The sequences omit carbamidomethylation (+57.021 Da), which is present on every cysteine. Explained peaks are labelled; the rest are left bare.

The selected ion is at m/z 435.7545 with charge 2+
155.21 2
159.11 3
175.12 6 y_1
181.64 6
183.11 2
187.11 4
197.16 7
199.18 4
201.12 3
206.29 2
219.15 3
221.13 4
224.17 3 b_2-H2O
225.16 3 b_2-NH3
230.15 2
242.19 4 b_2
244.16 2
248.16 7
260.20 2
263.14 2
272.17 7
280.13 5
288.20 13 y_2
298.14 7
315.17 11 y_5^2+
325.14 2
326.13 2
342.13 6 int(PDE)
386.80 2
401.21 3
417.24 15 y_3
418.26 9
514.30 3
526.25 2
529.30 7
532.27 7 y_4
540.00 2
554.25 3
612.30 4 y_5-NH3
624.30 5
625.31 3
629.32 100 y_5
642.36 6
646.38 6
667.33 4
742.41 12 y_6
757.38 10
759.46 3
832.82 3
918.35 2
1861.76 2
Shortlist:
#1 KLPDELR | 99%
Formula: C38H67N11O12
Calculated mass: 869.4971 Da
Precursor mass error: -3.0 ppm
Cleavages seen: 6 of 6
Observed mass: 869.494 Da

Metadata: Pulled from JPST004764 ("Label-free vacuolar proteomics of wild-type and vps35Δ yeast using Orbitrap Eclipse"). Sampled organism(s): Saccharomyces cerevisiae. Sample conditions: strain: BY4741; material: isolated vacuoles; genotype: wild type; time: stationary phase. Cleaved with trypsin. These are HCD spectra acquired on Orbitrap Eclipse.